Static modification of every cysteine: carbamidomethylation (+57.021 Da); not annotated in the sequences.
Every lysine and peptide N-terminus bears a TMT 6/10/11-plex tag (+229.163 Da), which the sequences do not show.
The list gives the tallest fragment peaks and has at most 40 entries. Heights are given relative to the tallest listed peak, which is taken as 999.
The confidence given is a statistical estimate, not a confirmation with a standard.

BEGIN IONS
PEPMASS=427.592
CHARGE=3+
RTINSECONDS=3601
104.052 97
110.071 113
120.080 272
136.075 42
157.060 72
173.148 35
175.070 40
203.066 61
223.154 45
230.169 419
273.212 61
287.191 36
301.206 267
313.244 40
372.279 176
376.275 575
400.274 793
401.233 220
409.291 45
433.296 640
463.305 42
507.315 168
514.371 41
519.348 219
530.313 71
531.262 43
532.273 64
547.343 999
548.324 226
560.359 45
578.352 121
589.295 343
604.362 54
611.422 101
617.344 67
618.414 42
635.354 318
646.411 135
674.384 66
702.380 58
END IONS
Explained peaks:
y(1) +K	376.275
y(2) +G	433.296
y(3) +D	548.324
y(4) +S	635.354
b(1) +A	301.206
b(2) +V	400.274
b(3) +F	547.343
b(4) +V	646.411
y(3)-H2O	530.313
y(4)-H2O	617.344
a(1)	273.212
a(2)	372.279
a(3)	519.348
a(4)	618.414
int. SD-CO	175.070
int. SD	203.066
Imm-F	120.080
tag ion	230.169
Top candidate: AVFVSDGK (0.99)
Monoisotopic mass: 1279.7542 Da | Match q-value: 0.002 | Organism: Felis catus | Order not fixed by the main ion series: none

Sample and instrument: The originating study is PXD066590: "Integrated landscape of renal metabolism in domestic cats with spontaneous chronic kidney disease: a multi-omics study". Material from Felis catus was analysed. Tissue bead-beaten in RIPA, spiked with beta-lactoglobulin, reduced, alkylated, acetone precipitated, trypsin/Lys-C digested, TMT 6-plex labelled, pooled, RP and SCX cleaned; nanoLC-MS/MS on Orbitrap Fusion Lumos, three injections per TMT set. Experimental condition: material: kidney cortex. Proteins were proteolysed with trypsin. For these measurements the instrument was Orbitrap Fusion Lumos.